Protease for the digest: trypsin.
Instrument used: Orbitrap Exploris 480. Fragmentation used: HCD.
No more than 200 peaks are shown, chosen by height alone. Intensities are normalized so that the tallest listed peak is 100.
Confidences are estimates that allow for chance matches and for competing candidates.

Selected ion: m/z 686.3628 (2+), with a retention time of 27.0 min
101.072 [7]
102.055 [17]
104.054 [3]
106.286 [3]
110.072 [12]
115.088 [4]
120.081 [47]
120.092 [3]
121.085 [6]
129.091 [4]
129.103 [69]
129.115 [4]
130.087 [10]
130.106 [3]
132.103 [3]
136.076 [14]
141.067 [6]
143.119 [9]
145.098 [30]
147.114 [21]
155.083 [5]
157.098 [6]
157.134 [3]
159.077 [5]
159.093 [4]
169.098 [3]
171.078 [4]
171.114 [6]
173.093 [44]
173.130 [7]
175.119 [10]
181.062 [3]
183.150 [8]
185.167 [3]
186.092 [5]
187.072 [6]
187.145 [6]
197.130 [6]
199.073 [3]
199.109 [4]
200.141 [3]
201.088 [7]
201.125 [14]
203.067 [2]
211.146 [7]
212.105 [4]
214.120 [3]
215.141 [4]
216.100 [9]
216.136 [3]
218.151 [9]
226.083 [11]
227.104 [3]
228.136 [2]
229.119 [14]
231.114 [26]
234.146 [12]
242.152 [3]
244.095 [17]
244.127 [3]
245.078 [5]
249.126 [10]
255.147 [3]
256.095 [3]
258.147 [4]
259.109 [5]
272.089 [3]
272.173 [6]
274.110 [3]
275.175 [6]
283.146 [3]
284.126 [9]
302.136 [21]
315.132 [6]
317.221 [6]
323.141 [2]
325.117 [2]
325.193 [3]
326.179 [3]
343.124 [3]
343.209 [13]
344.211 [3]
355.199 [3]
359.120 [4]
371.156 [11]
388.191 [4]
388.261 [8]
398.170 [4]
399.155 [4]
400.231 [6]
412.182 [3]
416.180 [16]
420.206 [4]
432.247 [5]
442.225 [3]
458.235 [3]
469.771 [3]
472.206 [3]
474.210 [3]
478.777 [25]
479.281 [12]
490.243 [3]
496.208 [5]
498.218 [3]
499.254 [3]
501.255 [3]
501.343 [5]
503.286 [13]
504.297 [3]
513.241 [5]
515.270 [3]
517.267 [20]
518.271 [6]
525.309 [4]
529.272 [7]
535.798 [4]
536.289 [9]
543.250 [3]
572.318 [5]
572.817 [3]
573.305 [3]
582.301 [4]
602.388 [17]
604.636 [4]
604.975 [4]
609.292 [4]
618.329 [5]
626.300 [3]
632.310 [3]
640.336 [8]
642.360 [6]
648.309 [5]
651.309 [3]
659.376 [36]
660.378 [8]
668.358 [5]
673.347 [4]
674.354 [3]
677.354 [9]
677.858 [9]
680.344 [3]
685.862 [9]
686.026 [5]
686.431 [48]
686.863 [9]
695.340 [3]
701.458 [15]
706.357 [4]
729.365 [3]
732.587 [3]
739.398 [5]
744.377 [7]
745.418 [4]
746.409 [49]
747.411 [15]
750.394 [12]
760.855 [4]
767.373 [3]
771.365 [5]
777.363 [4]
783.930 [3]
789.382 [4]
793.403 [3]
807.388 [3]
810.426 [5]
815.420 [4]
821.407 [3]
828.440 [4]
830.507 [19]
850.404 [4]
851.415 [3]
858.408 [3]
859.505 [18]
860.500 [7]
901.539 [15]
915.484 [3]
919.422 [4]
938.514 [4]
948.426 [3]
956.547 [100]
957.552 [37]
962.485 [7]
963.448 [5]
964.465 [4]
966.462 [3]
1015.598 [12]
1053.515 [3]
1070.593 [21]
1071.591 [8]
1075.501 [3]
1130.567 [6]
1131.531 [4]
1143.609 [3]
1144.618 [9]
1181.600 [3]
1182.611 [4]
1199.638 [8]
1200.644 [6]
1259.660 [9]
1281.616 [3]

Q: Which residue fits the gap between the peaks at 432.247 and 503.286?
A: The step is 71.039; alanine (A) has residue mass 71.037 and matches it.

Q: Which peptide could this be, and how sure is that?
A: TAENPLSGVADVAK (confidence 99%)

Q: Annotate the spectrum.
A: 102.055 = immonium E | 129.103 = y1-18 | 130.087 = y1-17 | 130.106 = y1-18 iso1 | 143.119 = internal VA-28 | 145.098 = a2 | 147.114 = y1 | 155.083 = b2-18 | 157.098 = internal GV | 159.077 = internal AD-28 | 171.114 = internal VA | 173.093 = b2 | 183.150 = internal PL-28 | 187.072 = internal AD | 200.141 = y2-18 | 201.088 = internal AE | 201.125 = y2-17 | 211.146 = internal PL | 212.105 = internal NP | 216.100 = internal EN-28 | 218.151 = y2 | 226.083 = internal EN-18 | 228.136 = internal GVA | 244.095 = internal EN | 258.147 = internal LSG | 284.126 = b3-18 | 302.136 = b3 | 315.132 = internal AEN | 317.221 = y3 | 355.199 = internal PLSG | 398.170 = b4-18 | 399.155 = b4-17 | 412.182 = internal AENP | 416.180 = b4 | 432.247 = y4 | 469.771 = y10-18^2 | 478.777 = y10^2 | 479.281 = y10^2 iso1 | 496.208 = b5-17 | 503.286 = y5 | 525.309 = internal PLSGVA | 535.798 = y11^2 | 609.292 = b6-17 | 659.376 = y7 | 660.378 = y7 iso1 | 677.354 = parent-18^2 | 677.858 = parent-18^2 iso1 | 695.340 = b7-18 | 746.409 = y8 | 747.411 = y8 iso1 | 956.547 = y10 | 957.552 = y10 iso1 | 1070.593 = y11 | 1071.591 = y11 iso1 | 1182.611 = y12-17 | 1199.638 = y12 | 1200.644 = y12 iso1
Likely co-fragmented peptide: EDPEKYNAFFAAHGQGFK (3+), giving 245.078 = b2 | 536.289 = y5 | 673.347 = y6 | 815.420 = y8 | 962.485 = y9